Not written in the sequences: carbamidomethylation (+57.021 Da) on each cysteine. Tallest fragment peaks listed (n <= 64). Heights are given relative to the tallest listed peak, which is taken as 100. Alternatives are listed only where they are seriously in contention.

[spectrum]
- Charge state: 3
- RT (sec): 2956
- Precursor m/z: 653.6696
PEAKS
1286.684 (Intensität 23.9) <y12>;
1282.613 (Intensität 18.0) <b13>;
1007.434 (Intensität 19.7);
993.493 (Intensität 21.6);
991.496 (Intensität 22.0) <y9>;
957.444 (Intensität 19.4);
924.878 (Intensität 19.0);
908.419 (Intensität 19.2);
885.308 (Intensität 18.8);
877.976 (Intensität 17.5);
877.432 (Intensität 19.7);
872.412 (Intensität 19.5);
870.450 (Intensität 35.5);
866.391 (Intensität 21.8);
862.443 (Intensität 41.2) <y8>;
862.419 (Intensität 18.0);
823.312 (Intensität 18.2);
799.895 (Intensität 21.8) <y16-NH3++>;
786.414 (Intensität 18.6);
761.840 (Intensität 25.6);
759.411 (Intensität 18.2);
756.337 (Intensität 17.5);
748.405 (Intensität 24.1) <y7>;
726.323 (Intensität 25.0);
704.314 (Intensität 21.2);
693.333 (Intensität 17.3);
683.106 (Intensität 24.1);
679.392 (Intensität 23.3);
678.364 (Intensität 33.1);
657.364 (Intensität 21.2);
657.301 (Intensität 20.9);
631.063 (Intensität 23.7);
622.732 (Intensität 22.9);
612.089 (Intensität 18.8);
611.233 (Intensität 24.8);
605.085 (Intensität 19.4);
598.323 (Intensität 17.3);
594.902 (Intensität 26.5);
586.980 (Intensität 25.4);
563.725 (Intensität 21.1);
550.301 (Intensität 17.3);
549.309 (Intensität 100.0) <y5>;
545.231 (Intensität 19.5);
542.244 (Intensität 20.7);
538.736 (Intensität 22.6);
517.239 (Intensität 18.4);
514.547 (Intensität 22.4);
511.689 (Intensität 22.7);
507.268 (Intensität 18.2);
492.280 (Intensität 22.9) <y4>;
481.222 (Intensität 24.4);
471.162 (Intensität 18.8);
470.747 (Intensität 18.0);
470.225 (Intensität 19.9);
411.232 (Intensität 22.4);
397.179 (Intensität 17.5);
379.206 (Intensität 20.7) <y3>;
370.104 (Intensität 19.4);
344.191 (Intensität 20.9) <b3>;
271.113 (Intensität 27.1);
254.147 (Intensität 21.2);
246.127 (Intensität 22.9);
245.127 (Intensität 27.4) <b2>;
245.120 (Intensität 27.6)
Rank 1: MLVSGQGPVVENAQGLGFR (very likely)
Mods: none
Elemental formula: C85H139N25O26S
Monoisotopic mass: 1958.0044 Da
Precursor error: -8.9 ppm
Share of listed intensity explained: 23%
Cleavages seen: 10 of 18
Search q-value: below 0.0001
Measured neutral mass: 1957.987 Da
Residues the ladder does not order: M1-L2, S4-G7, P8-V10, G17-R19

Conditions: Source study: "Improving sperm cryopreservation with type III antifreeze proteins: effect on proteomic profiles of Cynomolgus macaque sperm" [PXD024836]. Recorded for this sample: organism: Macaca fascicularis; material: sperm. Proteolytic enzyme: trypsin. The mass spectrometer was timsTOF Pro.